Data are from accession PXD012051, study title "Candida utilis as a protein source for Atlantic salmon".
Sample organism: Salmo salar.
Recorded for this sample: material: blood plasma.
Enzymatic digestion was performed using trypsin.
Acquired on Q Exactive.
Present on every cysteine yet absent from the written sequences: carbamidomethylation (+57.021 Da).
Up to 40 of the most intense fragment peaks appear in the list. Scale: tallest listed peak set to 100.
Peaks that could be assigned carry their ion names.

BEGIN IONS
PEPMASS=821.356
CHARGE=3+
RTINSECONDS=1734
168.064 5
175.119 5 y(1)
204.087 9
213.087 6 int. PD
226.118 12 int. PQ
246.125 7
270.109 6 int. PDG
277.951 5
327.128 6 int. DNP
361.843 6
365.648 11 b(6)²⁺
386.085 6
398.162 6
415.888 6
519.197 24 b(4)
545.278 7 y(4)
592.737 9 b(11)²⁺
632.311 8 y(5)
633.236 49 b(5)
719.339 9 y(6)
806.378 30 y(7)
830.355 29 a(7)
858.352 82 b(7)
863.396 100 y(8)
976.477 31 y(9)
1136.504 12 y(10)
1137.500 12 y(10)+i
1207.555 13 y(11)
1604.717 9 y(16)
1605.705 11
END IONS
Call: RSCDNPQPDGGAACLGSSSQNQR
How sure: high, 99%
Monoisotopic mass: 2461.0459 Da; Intensity explained: 89%; Cleavages seen: 14 of 22; Observed mass: 2461.046 Da